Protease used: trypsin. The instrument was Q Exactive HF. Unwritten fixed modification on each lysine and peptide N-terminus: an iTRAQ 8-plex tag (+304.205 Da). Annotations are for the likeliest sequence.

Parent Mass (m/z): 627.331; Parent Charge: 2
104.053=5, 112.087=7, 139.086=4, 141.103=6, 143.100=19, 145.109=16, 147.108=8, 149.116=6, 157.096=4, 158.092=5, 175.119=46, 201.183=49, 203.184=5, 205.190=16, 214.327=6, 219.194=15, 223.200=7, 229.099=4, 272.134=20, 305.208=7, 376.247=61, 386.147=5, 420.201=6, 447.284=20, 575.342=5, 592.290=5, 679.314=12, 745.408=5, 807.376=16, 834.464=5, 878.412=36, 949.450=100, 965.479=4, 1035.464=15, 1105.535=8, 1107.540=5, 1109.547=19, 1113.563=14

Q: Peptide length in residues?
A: Its length is 9 residues.

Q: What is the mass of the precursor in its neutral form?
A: It is 1252.647 Da, since (m/z − 1.00728) × 2 gives that value.

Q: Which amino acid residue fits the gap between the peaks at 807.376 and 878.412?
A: The spacing comes out at 71.036. That corresponds to alanine (A), residue mass 71.037.

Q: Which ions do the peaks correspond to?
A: 175.119 y1, 420.201 y3, 592.290 y5, 679.314 y6, 807.376 y7, 878.412 y8, 376.247 b1, 447.284 b2, 575.342 b3, 834.464 b6, 158.092 y1-NH3, 272.134 y2-NH3, 745.408 b5-H2O, 104.053 imm(M), 112.087 imm(R-NH3)

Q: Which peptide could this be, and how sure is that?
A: AAQSTAMNR (confident, 99%)

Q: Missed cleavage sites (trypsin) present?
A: No, none.

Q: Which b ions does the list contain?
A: b1, b2, b3 and b6.

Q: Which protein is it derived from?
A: Vesicle-fusing ATPase (A0A3Q1GQH4), residues 453 to 461 (shared; other genes: 1).